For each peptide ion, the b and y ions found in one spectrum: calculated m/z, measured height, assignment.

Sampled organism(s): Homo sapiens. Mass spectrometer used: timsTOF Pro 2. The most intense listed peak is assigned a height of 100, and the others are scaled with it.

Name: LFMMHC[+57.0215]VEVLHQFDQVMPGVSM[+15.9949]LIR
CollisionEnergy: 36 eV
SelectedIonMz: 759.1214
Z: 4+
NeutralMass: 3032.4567
peak_list:
- {productMz: 401.287, y: 47, label: "y3"}
- {productMz: 444.752, y: 45, label: "y8 2+"}
- {productMz: 460.203, y: 31, label: "b7 2+"}
- {productMz: 635.354, y: 38, label: "y5"}
- {productMz: 699.330, y: 31, label: "b11 2+"}
- {productMz: 734.423, y: 100, label: "y6"}
- {productMz: 791.444, y: 21, label: "y7"}
- {productMz: 888.497, y: 35, label: "y8"}
- {productMz: 894.407, y: 27, label: "b14 2+"}
- {productMz: 958.436, y: 30, label: "b15 2+"}
- {productMz: 1007.970, y: 49, label: "b16 2+"}
- {productMz: 1019.538, y: 18, label: "y9"}
- {productMz: 1073.491, y: 38, label: "b17 2+"}
- {productMz: 1200.062, y: 51, label: "b20 2+"}

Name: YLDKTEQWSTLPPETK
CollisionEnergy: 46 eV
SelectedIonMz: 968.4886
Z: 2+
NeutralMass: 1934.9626
peak_list:
- {productMz: 474.256, y: 60, label: "y4"}
- {productMz: 520.277, y: 99, label: "b4"}
- {productMz: 571.309, y: 86, label: "y5"}
- {productMz: 621.324, y: 100, label: "b5"}
- {productMz: 872.472, y: 53, label: "y8"}
- {productMz: 878.425, y: 76, label: "b7"}
- {productMz: 1151.537, y: 23, label: "b9"}
- {productMz: 1186.610, y: 70, label: "y10"}
- {productMz: 1365.668, y: 46, label: "b11"}
- {productMz: 1416.701, y: 29, label: "y12"}

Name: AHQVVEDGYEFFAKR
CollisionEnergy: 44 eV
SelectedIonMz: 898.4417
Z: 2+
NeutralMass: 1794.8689
peak_list:
- {productMz: 209.103, y: 62, label: "b2"}
- {productMz: 303.214, y: 76, label: "y2"}
- {productMz: 337.162, y: 76, label: "b3"}
- {productMz: 374.251, y: 48, label: "y3"}
- {productMz: 436.230, y: 60, label: "b4"}
- {productMz: 521.319, y: 19, label: "y4"}
- {productMz: 535.299, y: 55, label: "b5"}
- {productMz: 664.341, y: 66, label: "b6"}
- {productMz: 668.388, y: 37, label: "y5"}
- {productMz: 779.368, y: 38, label: "b7"}
- {productMz: 797.430, y: 77, label: "y6"}
- {productMz: 836.390, y: 64, label: "b8"}
- {productMz: 960.494, y: 46, label: "y7"}
- {productMz: 999.453, y: 28, label: "b9"}
- {productMz: 1017.515, y: 48, label: "y8"}
- {productMz: 1128.496, y: 8, label: "b10"}
- {productMz: 1132.542, y: 77, label: "y9"}
- {productMz: 1261.585, y: 25, label: "y10"}
- {productMz: 1360.653, y: 45, label: "y11"}
- {productMz: 1459.722, y: 46, label: "y12"}
- {productMz: 1587.780, y: 100, label: "y13"}

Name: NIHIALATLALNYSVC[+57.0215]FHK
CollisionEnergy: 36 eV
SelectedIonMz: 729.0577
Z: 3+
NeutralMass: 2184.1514
peak_list:
- {productMz: 417.745, y: 53, label: "b8 2+"}
- {productMz: 431.240, y: 50, label: "y3"}
- {productMz: 474.287, y: 33, label: "b9 2+"}
- {productMz: 478.277, y: 44, label: "b4"}
- {productMz: 509.806, y: 100, label: "b10 2+"}
- {productMz: 527.742, y: 53, label: "y8 2+"}
- {productMz: 549.314, y: 42, label: "b5"}
- {productMz: 566.348, y: 44, label: "b11 2+"}
- {productMz: 584.284, y: 68, label: "y9 2+"}
- {productMz: 591.271, y: 43, label: "y4"}
- {productMz: 662.398, y: 24, label: "b6"}
- {productMz: 676.345, y: 59, label: "y11 2+"}
- {productMz: 690.339, y: 48, label: "y5"}
- {productMz: 704.901, y: 39, label: "b13 2+"}
- {productMz: 733.436, y: 63, label: "b7"}
- {productMz: 762.387, y: 33, label: "y13 2+"}
- {productMz: 777.371, y: 53, label: "y6"}
- {productMz: 818.929, y: 56, label: "y14 2+"}
- {productMz: 834.483, y: 56, label: "b8"}
- {productMz: 854.448, y: 44, label: "y15 2+"}
- {productMz: 940.435, y: 87, label: "y7"}
- {productMz: 947.567, y: 37, label: "b9"}
- {productMz: 979.519, y: 44, label: "y17 2+"}
- {productMz: 1018.604, y: 52, label: "b10"}
- {productMz: 1054.477, y: 32, label: "y8"}
- {productMz: 1131.688, y: 27, label: "b11"}
- {productMz: 1167.562, y: 11, label: "y9"}
- {productMz: 1238.599, y: 19, label: "y10"}
- {productMz: 1452.730, y: 12, label: "y12"}

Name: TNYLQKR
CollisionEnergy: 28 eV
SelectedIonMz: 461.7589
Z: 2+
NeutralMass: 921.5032
peak_list:
- {productMz: 303.214, y: 8, label: "y2"}
- {productMz: 379.161, y: 19, label: "b3"}
- {productMz: 431.272, y: 69, label: "y3"}
- {productMz: 492.245, y: 13, label: "b4"}
- {productMz: 544.357, y: 93, label: "y4"}
- {productMz: 620.304, y: 9, label: "b5"}
- {productMz: 707.420, y: 100, label: "y5"}

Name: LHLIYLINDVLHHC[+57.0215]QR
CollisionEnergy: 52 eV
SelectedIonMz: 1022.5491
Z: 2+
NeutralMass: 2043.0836
peak_list:
- {productMz: 251.150, y: 70, label: "b2"}
- {productMz: 364.234, y: 75, label: "b3"}
- {productMz: 477.318, y: 46, label: "b4"}
- {productMz: 600.267, y: 90, label: "y4"}
- {productMz: 640.382, y: 44, label: "b5"}
- {productMz: 737.326, y: 47, label: "y5"}
- {productMz: 753.466, y: 55, label: "b6"}
- {productMz: 850.410, y: 37, label: "y6"}
- {productMz: 866.550, y: 100, label: "b7"}
- {productMz: 949.478, y: 57, label: "y7"}
- {productMz: 980.593, y: 54, label: "b8"}
- {productMz: 1095.620, y: 64, label: "b9"}
- {productMz: 1178.548, y: 85, label: "y9"}
- {productMz: 1291.632, y: 27, label: "y10"}
- {productMz: 1404.716, y: 85, label: "y11"}
- {productMz: 1444.831, y: 23, label: "b12"}
- {productMz: 1567.780, y: 26, label: "y12"}

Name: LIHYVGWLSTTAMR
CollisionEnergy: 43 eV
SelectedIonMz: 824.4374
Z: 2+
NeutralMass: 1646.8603
peak_list:
- {productMz: 364.234, y: 37, label: "b3"}
- {productMz: 527.298, y: 64, label: "b4"}
- {productMz: 579.292, y: 60, label: "y5"}
- {productMz: 626.366, y: 62, label: "b5"}
- {productMz: 666.324, y: 62, label: "y6"}
- {productMz: 683.388, y: 58, label: "b6"}
- {productMz: 779.408, y: 47, label: "y7"}
- {productMz: 869.467, y: 20, label: "b7"}
- {productMz: 965.487, y: 18, label: "y8"}
- {productMz: 982.551, y: 100, label: "b8"}
- {productMz: 1022.509, y: 48, label: "y9"}
- {productMz: 1121.577, y: 79, label: "y10"}
- {productMz: 1284.641, y: 29, label: "y11"}
- {productMz: 1421.699, y: 32, label: "y12"}

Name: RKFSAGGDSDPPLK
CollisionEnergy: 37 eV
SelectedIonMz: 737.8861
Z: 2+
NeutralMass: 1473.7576
peak_list:
- {productMz: 260.197, y: 7, label: "y2"}
- {productMz: 357.250, y: 7, label: "y3"}
- {productMz: 432.272, y: 6, label: "b3"}
- {productMz: 454.302, y: 100, label: "y4"}
- {productMz: 519.304, y: 4, label: "b4"}
- {productMz: 569.329, y: 3, label: "y5"}
- {productMz: 590.341, y: 4, label: "b5"}
- {productMz: 647.362, y: 7, label: "b6"}
- {productMz: 656.361, y: 8, label: "y6"}
- {productMz: 704.384, y: 4, label: "b7"}
- {productMz: 771.388, y: 3, label: "y7"}
- {productMz: 819.411, y: 8, label: "b8"}
- {productMz: 828.410, y: 3, label: "y8"}
- {productMz: 885.431, y: 4, label: "y9"}
- {productMz: 906.443, y: 7, label: "b9"}
- {productMz: 1021.470, y: 65, label: "b10"}
- {productMz: 1043.500, y: 3, label: "y11"}
- {productMz: 1118.522, y: 3, label: "b11"}
- {productMz: 1328.659, y: 4, label: "b13"}